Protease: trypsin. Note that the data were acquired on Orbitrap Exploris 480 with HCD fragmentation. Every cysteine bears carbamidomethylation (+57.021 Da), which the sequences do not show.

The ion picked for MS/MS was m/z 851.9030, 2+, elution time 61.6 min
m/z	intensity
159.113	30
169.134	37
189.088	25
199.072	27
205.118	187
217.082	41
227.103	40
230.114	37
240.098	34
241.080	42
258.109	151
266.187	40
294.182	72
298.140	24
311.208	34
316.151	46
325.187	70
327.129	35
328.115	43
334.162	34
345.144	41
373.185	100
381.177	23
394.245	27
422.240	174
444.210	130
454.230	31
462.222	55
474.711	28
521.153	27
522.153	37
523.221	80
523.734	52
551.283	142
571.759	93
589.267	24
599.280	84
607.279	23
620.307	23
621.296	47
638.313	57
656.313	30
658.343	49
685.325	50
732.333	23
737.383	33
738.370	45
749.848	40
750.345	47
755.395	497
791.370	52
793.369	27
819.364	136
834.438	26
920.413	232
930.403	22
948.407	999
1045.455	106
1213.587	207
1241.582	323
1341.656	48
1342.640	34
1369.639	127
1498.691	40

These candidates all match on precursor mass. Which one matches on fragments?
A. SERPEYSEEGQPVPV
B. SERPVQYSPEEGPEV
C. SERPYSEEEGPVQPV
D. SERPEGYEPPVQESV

Option D: SERPEGYEPPVQESV. Matches among the b and y ions: 4 for A, 3 for B, 3 for C and 20 for D.

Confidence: very high, 99%
Assigned peaks:
a2: 189.088
b2-18: 199.072
y2: 205.118
b2: 217.082
int PE: 227.103
int QE-28: 230.114
int QE-18: 240.098
int QE: 258.109
int PPV: 294.182
y3-18: 316.151
int PVQ: 325.187
int QES-18: 327.129
y3: 334.162
int QES: 345.144
b3: 373.185
int PPVQ: 422.240
y4-18: 444.210
int PVQE: 454.230
y4: 462.222
b8(2+): 474.711
int PPVQE: 551.283
b10(2+): 571.759
b5: 599.280
b11(2+): 621.296
int PPVQES: 638.313
y6: 658.343
b12(2+): 685.325
y7-18: 737.383
y7-17: 738.370
b13(2+): 749.848
b13(2+) isotope: 750.345
y7: 755.395
a7: 791.370
b14(2+): 793.369
b7: 819.364
a8: 920.413
b8-18: 930.403
b8: 948.407
b9: 1045.455
a11: 1213.587
b11: 1241.582
b12: 1369.639
b13: 1498.691